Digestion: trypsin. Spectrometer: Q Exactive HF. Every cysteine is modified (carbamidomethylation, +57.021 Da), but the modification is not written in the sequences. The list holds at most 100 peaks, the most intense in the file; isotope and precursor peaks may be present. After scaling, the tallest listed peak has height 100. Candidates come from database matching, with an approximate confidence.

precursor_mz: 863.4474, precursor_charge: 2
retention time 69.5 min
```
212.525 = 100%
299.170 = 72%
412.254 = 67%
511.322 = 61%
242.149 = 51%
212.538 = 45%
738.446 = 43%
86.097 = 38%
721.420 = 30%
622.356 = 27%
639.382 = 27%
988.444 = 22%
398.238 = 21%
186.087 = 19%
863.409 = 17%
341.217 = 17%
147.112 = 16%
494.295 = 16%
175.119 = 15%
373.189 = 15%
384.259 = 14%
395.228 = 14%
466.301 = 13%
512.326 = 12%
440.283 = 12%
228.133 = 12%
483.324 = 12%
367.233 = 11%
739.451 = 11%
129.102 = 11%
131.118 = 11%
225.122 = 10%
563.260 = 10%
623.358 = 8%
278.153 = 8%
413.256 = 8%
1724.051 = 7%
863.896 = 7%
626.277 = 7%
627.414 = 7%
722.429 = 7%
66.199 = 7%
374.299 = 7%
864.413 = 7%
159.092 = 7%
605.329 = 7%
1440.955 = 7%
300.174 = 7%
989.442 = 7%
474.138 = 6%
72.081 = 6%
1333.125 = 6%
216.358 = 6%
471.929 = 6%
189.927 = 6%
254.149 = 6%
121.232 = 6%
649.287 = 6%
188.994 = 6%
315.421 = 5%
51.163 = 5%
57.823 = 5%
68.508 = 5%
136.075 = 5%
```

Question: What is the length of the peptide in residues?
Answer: The peptide has 17 residues.

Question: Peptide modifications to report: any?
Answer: No, there is none to report.

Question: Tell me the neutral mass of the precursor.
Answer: 1724.880 Da, obtained as 2 × (m/z − 1.00728).

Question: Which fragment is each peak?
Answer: y1 +R 175.119 | y6 649.287 | y10 988.444 | b2 +AN 186.087 | b3 +L 299.170 | b4 +L 412.254 | b5 +V 511.322 | b6 +Q 639.382 | b7 +V 738.446 | b4-NH3 395.228 | b5-NH3 494.295 | b6-NH3 622.356 | b7-NH3 721.420 | a4 384.259 | a5 483.324 | int(NL) 228.133 | int(VPG) 254.149 | int(NLL) 341.217 | int(NLLV) 440.283 | imm(V) 72.081 | imm(L/I) 86.097 | b3 isotope 300.174 | b4 isotope 413.256 | b5 isotope 512.326 | b6-NH3 isotope 623.358 | b7-NH3 isotope 722.429 | b7 isotope 739.451 | y10 isotope 989.442

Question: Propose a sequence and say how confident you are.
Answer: ANLLVQVPGGQSANSDR
Assignment confidence: 0.99
Competing matches: -

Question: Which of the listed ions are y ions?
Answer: y1, y6 and y10.